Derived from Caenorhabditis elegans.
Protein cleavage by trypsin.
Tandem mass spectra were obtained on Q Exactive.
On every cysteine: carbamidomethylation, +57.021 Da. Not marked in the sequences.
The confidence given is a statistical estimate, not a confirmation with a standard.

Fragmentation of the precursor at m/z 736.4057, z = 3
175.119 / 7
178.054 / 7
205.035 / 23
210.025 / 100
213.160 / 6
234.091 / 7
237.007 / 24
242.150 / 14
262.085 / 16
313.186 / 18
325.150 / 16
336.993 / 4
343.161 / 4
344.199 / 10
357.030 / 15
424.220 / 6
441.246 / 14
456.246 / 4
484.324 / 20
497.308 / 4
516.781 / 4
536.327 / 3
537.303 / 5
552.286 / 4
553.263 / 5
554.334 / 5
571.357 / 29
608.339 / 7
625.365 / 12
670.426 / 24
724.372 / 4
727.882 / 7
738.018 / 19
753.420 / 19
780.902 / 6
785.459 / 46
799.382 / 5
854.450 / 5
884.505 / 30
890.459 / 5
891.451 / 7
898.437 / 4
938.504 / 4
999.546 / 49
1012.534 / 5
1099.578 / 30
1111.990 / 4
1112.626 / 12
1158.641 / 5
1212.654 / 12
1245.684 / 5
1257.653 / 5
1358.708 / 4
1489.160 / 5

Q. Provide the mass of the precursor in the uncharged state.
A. The expression (m/z − 1.00728) × 3 evaluates to 2206.195 Da.

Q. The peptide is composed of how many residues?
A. Length: 21 residues.

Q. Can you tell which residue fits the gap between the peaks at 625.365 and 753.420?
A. A gap of 128.055 fits glutamine (Q), residue mass 128.059.

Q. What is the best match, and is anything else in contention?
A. QALQLAQPTGSIDVDVSPVLR, 99%

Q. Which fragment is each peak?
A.
ion	m/z
y1	175.119
VL internal	213.160
LQ internal	242.150
b3	313.186
PTGS internal	343.161
b4-17	424.220
b4	441.246
PTGSI internal	456.246
y4	484.324
b5-18	536.327
b5-17	537.303
b5	554.334
y5	571.357
b6-17	608.339
b6	625.365
y6	670.426
b7	753.420
y7	785.459
y8	884.505
y9	999.546
y10	1112.626

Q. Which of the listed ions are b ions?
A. b3, b4, b5, b6 and b7.

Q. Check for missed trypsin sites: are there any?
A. It has none.

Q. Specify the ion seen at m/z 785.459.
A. Peak m/z 785.459 -> y7: the last 7 residues (DVSPVLR), charge 1+.